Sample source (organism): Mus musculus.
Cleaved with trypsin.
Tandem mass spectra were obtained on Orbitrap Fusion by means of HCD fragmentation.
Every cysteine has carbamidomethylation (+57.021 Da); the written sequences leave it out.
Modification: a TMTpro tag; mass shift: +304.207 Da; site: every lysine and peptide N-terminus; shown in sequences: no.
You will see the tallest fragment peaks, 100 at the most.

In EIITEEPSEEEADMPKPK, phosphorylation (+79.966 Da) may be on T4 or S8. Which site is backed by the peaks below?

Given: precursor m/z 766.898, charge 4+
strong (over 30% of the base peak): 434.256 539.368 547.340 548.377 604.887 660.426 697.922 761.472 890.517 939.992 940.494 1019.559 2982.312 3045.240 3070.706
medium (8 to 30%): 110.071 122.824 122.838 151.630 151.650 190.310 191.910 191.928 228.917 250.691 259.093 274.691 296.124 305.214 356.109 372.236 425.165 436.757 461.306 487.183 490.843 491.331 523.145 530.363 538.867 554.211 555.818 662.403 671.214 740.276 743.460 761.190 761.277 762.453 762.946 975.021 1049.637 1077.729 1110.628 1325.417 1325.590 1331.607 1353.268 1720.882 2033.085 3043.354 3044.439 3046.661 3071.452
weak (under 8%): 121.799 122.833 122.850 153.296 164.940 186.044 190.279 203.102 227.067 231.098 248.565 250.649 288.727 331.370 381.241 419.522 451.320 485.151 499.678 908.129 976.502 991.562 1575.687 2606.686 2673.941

S8 is the site: EIITEEPS[+79.9663]EEEADMPKPK. S8 accounts for b4+ at 761.472, b5+ at 890.517 and b6+ at 1019.559, which T4 cannot do.

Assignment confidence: almost certain, 99%
Identified fragments: y1+ = 451.320 | y2+ = 548.377 | y2++ = 274.691 | y3++ = 490.843 | y4+ = 1077.729 | y4++ = 539.368 | y5++ = 604.887 | y6++ = 662.403 | y7++ = 697.922 | y8++ = 762.453 | b1+ = 434.256 | b2+ = 547.340 | b3+ = 660.426 | b4+ = 761.472 | b5+ = 890.517 | b6+ = 1019.559 | y2-H2O+ = 530.363 | b4-H2O+ = 743.460 | a6+ = 991.562 | int(EEPS[+79.9663]) = 523.145 | intact tag = 305.214